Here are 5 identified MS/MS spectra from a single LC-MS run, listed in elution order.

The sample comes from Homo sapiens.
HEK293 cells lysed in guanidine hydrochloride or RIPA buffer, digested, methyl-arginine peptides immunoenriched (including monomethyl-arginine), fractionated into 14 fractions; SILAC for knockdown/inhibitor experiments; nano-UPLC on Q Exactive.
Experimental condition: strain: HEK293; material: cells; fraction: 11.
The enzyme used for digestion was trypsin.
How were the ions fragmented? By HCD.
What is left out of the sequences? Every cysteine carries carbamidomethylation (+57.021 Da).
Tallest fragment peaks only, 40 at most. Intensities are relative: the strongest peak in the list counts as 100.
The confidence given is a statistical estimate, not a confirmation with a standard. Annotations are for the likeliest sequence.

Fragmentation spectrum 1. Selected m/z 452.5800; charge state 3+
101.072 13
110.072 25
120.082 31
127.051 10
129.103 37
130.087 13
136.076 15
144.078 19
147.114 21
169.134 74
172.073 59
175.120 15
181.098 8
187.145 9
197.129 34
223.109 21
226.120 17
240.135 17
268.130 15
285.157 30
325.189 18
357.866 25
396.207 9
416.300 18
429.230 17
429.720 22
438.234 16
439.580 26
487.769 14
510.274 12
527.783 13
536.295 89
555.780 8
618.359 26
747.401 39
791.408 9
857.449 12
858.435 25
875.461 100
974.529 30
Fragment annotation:
147.114: y1+
416.300: y3+
618.359: y5+
747.401: y6+
875.461: y7+
438.234: y7++
974.529: y8+
487.769: y8++
536.295: y9++
357.866: y9+++
172.073: b2+
285.157: b3+
129.103: y1-H2O+
130.087: y1-NH3+
857.449: y7-H2O+
858.435: y7-NH3+
429.230: y7-H2O++
429.720: y7-NH3++
527.783: y9-NH3++
268.130: b3-NH3+
144.078: a2+
169.134: int(PV-CO)
197.129: int(PV)
325.189: int(PVQ)
101.072: immonium Q
Candidates, best first:
1. NGLPVQESDRLK, probability 0.90

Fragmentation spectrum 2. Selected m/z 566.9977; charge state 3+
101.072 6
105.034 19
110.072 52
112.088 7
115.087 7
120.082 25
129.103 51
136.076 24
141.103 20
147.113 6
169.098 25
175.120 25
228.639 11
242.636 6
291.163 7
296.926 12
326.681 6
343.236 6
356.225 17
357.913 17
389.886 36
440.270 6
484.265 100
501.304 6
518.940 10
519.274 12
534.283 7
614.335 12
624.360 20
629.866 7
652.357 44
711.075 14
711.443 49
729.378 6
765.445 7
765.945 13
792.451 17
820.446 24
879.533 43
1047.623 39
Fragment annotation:
147.113: y1+
343.236: y3+
501.304: y5+
711.443: y7+
356.225: y7++
879.533: y9+
440.270: y9++
1047.623: y11+
484.265: b4+
242.636: b4++
291.163: b5++
652.357: b6+
326.681: b6++
820.446: b8+
129.103: y1-H2O+
624.360: a6+
792.451: a8+
141.103: int(PA-CO)
169.098: int(PA)
101.072: immonium Q
112.088: immonium R-NH3
Candidates, best first:
1. RAQQPAPAPAPLGTPVK, probability 0.99

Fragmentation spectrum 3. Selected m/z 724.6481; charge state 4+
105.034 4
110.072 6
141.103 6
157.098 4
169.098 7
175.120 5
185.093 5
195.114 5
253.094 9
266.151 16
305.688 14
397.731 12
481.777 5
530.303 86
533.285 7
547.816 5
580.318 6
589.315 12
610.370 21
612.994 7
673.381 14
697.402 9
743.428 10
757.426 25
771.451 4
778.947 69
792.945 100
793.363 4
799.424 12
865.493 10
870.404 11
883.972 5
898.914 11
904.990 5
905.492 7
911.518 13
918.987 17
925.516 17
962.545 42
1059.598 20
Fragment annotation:
175.120: y1+
610.370: y6+
305.688: y6++
697.402: y7+
397.731: y8++
865.493: y9+
962.545: y10+
481.777: y10++
1059.598: y11+
530.303: y11++
253.094: b2+
799.424: b16++
533.285: b16+++
589.315: b18+++
918.987: b19++
612.994: b19+++
141.103: int(PA-CO)
157.098: int(PS-CO)
169.098: int(PA)
185.093: int(PS)
195.114: int(PP)
266.151: int(APP)
110.072: immonium H
Candidates, best first:
1. HDPPPRRPAAPPGPPGPAAPPAPSPAAPVR, probability 0.90

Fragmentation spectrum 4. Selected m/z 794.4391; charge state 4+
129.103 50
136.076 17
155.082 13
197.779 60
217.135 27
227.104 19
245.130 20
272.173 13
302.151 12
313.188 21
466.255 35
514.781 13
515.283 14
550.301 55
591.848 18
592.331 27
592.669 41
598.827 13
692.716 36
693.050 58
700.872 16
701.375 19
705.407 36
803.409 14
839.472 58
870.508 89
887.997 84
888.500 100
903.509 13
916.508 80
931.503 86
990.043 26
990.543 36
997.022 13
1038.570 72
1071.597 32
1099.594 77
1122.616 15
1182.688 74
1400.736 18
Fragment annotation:
272.173: y2+
870.508: y8+
1182.688: y11+
591.848: y11++
839.472: y17++
887.997: y18++
592.331: y18+++
916.508: y19++
990.043: y20++
1038.570: y21++
692.716: y21+++
1122.616: y23++
705.407: b6+
931.503: b8+
466.255: b8++
514.781: b9++
1099.594: b10+
550.301: b10++
598.827: b11++
1400.736: b13+
700.872: b13++
997.022: b20++
903.509: a8+
1071.597: a10+
155.082: int(GP)
217.135: int(PF-CO)
227.104: int(PE)
245.130: int(PF)
302.151: int(PFG)
313.188: int(PSK)
515.283: b9++ iso1
592.669: y18+++ iso1
693.050: y21+++ iso1
701.375: b13++ iso1
888.500: y18++ iso1
990.543: y20++ iso1
Candidates, best first:
1. KPRPPEPEPAPFGPPGAAAQPSKPTSTVLPR, probability 0.90

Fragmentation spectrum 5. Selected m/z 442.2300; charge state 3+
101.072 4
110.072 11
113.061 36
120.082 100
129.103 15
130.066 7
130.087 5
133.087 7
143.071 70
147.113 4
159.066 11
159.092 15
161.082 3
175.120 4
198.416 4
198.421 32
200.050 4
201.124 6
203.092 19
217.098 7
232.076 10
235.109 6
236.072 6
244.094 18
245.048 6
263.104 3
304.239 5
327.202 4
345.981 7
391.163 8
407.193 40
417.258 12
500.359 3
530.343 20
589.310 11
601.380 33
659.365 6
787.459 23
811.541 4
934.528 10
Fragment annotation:
147.113: y1+
417.258: y3+
530.343: y4+
601.380: y5+
787.459: y6+
934.528: y7+
589.310: y9++
263.104: b2+
391.163: b3+
129.103: y1-H2O+
130.087: y1-NH3+
235.109: a2+
244.094: int(DQ)
101.072: immonium Q
120.082: immonium F
159.092: immonium W
Candidates, best first:
1. FDQFWAINRK, probability 0.90